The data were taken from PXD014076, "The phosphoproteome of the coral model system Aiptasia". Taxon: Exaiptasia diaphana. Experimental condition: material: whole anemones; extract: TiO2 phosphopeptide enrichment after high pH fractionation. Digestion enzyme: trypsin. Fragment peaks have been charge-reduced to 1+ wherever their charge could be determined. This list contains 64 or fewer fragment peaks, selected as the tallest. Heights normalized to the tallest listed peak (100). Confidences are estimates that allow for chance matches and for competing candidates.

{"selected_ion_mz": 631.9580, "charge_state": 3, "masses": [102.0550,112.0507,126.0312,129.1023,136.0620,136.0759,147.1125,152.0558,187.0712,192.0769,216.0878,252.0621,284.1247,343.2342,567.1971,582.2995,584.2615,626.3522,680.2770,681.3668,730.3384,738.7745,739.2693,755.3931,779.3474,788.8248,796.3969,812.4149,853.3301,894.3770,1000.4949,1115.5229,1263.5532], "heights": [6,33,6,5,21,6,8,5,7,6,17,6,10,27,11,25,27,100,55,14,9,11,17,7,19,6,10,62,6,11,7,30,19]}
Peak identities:
mz,ion
102.0550,imm(E)
129.1023,y1-H2O
147.1125,y1
187.0712,internal GE
284.1247,internal GEP
343.2342,y3
567.1971,b4
582.2995,b5-H3PO4
626.3522,y6
680.2770,b5
681.3668,b6-H3PO4
755.3931,y7
779.3474,b6
796.3969,b7-H3PO4
812.4149,y8
894.3770,b7
1000.4949,y10
1115.5229,y11
Likeliest peptide: S[+79.9663]RENLVDSTGEPADPVK
Estimated confidence: 0.99
Modifications: phosphorylation on S1
Chemical formula: C75H125N22O33P
Precursor error: +0.2 ppm
Matched intensity: 68%
Backbone bonds with an ion: 9 of 16
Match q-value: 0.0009
Neutral mass: 1892.852 Da
Residues whose order the peaks leave open: S1-N4, S8-T9, P12-D14, P15-V16